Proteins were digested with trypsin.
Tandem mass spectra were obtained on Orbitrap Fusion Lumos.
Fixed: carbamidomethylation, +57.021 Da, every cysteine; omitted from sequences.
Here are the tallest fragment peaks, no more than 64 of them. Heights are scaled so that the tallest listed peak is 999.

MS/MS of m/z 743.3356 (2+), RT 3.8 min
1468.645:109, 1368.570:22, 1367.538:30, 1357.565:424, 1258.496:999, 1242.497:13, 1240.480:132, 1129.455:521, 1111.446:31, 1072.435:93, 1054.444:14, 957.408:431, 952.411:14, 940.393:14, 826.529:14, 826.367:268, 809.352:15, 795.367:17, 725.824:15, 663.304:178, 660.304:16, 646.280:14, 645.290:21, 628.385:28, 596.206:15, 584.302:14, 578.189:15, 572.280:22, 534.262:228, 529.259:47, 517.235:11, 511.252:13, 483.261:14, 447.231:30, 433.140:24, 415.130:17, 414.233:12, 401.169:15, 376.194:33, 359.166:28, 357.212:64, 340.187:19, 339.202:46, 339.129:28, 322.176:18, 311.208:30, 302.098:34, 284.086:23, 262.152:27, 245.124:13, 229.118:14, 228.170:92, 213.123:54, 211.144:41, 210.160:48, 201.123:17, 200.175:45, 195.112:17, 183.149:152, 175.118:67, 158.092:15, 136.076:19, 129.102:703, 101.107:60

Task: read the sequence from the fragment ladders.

Precursor m/z 743.3356 at 2+ works out to 1484.657 Da neutral mass.

Reading from the C-terminal end, the y series starts at water plus a proton (19.018):
y1 175.118: +156.100 = R
y2 262.152: +87.034 = S
y3 376.194: +114.042 = N
y4 447.231: +71.037 = A
y5 534.262: +87.031 = S
y6 663.304: +129.042 = E
y7 826.367: +163.063 = Y
y8 957.408: +131.041 = M
y9 1072.435: +115.027 = D
y10 1129.455: +57.020 = G
y11 1258.496: +129.041 = E
y12 1357.565: +99.069 = V
Remaining mass between the last y ion and MH+: 128.10 = K

The b series goes from the N-terminus, and its starting value is a proton (1.007):
b2 228.170: +227.163 = maybe K + V; order not shown
b3 357.212: +129.042 = E
b4 414.233: +57.021 = G
b5 529.259: +115.026 = D
b6 660.304: +131.045 = M
b8 952.411: +292.107 = maybe E + Y; order not shown

Answer: the peptide is KVEGDMYESANSR, with calculated mass 1484.657 Da.

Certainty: 0.99
Peaks accounted for:
1258.496  y(11)
1129.455  y(10)
957.408  y(8)
1357.565  y(12)
826.367  y(7)
534.262  y(5)
663.304  y(6)
1240.480  y(11)-H2O
1072.435  y(9)
228.170  b(2)
175.118  y(1)
357.212  b(3)
101.107  a(1)
210.160  b(2)-H2O
529.259  b(5)
339.202  b(3)-H2O
200.175  a(2)
211.144  b(2)-NH3
302.098  int(EGD)
376.194  y(3)
1111.446  y(10)-H2O
447.231  y(4)
359.166  y(3)-NH3
262.152  y(2)
433.140  int(EGDM)
284.086  int(EGD-H2O)
645.290  y(6)-H2O
136.076  immonium Y
340.187  b(3)-NH3
201.123  int(VE-CO)
660.304  b(6)
401.169  int(VEGD)
158.092  y(1)-NH3
229.118  int(VE)
646.280  y(6)-NH3
952.411  b(8)
511.252  b(5)-H2O
245.124  y(2)-NH3
414.233  b(4)
517.235  y(5)-NH3